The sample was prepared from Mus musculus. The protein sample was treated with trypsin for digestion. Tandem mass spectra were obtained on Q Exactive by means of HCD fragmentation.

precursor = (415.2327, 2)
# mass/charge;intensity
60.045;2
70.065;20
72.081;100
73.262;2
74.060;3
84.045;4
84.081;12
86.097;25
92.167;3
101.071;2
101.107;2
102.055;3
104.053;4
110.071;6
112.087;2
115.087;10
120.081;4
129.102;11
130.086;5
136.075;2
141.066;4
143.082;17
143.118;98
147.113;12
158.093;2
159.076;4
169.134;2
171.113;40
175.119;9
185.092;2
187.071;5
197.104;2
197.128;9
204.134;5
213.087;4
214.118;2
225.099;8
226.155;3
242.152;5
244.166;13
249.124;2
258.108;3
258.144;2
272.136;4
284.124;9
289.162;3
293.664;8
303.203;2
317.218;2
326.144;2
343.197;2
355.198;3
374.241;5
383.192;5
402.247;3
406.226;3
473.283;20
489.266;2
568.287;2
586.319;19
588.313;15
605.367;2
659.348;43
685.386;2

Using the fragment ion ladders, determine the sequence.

The neutral mass is 828.451 Da for the 2+ precursor at m/z 415.2327.

Reading from the C-terminal end, the y series starts at water plus a proton (19.018):
y1 175.119: +156.101 = R
y2 289.162: +114.043 = N
y3 402.247: +113.085 = L/I
y4 473.283: +71.036 = A
y5 588.313: +115.030 = D
y6 659.348: +71.035 = A
How far from the last y ion to MH+? 170.11 = possibly A + V, or G + L/I

In the b series, reading runs from the N-terminus and begins at a proton (1.007):
b2 171.113: +170.106 = possibly A + V, or G + L/I
b3 242.152: +71.039 = A

From these steps alone: [gap 170.106]ADALNR. L = Leu or Ile.

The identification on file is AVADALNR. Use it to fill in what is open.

170.106 Da is AV, whose residues add up to 170.106.
Calculated mass 828.445 Da; observed 828.451 Da.

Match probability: 0.99
What each peak is:
immonium V	72.081
a2	143.118
y6	659.348
b2	171.113
immonium L/I	86.097
y4	473.283
y5	588.313
y1	175.119
b3	242.152
internal-AD	187.071
internal-AD-CO	159.076
y2-NH3	272.136
y3	402.247
y2	289.162
prec-H2O++	406.226
internal-ADA	258.108
y1-NH3	158.093
immonium R-NH3	112.087
Likely co-fragmented peptide: AAVPDAVGK, 2+, precursor 414.24. Ions: b2 143.082, y1 147.113, y2 204.134, y3 303.203, y4 374.241, y5 489.266, y6 586.319, y7 685.386